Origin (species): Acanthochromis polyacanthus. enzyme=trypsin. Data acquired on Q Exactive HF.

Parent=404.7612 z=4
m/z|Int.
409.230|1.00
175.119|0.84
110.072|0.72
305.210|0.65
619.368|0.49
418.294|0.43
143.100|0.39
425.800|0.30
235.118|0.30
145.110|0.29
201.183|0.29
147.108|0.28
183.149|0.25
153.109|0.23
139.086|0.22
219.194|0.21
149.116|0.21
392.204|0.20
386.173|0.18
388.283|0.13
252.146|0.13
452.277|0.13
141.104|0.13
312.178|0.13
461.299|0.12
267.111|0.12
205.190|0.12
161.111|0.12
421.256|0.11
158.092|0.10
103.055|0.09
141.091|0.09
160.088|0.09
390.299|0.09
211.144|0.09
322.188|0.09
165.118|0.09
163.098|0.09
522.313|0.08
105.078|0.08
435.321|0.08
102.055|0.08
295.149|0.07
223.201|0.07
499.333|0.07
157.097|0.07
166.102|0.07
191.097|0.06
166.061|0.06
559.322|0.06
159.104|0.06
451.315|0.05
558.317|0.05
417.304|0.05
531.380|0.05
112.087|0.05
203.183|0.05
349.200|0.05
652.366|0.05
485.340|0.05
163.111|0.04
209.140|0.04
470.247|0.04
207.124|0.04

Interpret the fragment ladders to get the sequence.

The precursor at m/z 404.7612, charge 4+, has a neutral mass of 1615.016 Da.

y ladder, read from the C-terminal end, beginning with water plus a proton (19.018):
y1 175.119: +156.101 = R
y2 312.178: +137.059 = H
y3 409.230: +97.052 = P
y4 522.313: +113.083 = L/I
y5 619.368: +97.055 = P
Whole peptide (MH+) minus the last y ion: 996.65 = an unassigned stretch

From these steps alone: [gap 996.65]PLPHR. Read L as L or I.

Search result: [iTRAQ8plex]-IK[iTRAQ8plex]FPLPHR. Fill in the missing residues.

996.65 Da is [iTRAQ8plex]-IK[iTRAQ8plex]F, whose residues add up to 996.658.
Whole peptide: calculated 1615.018 Da, measured 1615.016.

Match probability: 0.99
Interpreted peaks: 110.07 H immonium, 112.09 R-NH3 immonium, 158.09 y1-NH3, 175.12 y1, 183.15 int(PL-CO), 207.12 y5^3, 211.14 int(PL), 235.12 int(PH), 295.15 y2-NH3, 305.21 cleaved tag, 312.18 y2, 390.30 a1, 392.20 y3-NH3, 409.23 y3, 418.29 b1, 425.80 b2^2, 499.33 b3^2, 522.31 y4, 619.37 y5